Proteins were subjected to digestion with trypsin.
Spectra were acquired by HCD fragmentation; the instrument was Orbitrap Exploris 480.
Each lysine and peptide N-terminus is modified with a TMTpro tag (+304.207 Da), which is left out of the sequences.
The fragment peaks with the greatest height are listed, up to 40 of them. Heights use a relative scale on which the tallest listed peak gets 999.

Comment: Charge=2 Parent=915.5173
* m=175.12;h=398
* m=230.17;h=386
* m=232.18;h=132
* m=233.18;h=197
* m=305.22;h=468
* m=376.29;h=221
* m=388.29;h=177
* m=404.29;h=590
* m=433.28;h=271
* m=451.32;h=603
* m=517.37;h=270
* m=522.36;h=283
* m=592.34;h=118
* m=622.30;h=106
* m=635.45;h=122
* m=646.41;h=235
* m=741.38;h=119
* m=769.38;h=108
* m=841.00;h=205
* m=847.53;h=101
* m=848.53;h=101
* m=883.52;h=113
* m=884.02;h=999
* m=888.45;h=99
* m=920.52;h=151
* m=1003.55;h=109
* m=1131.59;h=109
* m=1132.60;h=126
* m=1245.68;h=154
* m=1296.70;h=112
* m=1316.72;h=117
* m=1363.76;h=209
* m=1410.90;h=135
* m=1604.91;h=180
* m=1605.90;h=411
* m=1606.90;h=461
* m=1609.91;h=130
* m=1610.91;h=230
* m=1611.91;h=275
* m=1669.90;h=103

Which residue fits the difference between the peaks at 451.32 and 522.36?
Peak-to-peak difference 71.04; matches alanine (A), residue mass 71.04.

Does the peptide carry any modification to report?
Yes. On the peptide: oxidation on M7.

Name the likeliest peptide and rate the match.
* VIEGSEM[Oxidation]ELAK, probability 99%

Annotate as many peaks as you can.
451.32	y1+
522.36	y2+
635.45	y3+
404.29	b1+
517.37	b2+
646.41	b3+
847.53	y5-CH4SO+
1131.59	b8-CH4SO+
376.29	a1+
883.52	prec-CH4SO++
305.22	tag ion
848.53	y5-CH4SO+ M+1
1132.60	b8-CH4SO+ M+1

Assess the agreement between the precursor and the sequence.
Compared with the calculated m/z (915.5123), the error amounts to +5.4 ppm.

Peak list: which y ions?
y1, y2 and y3.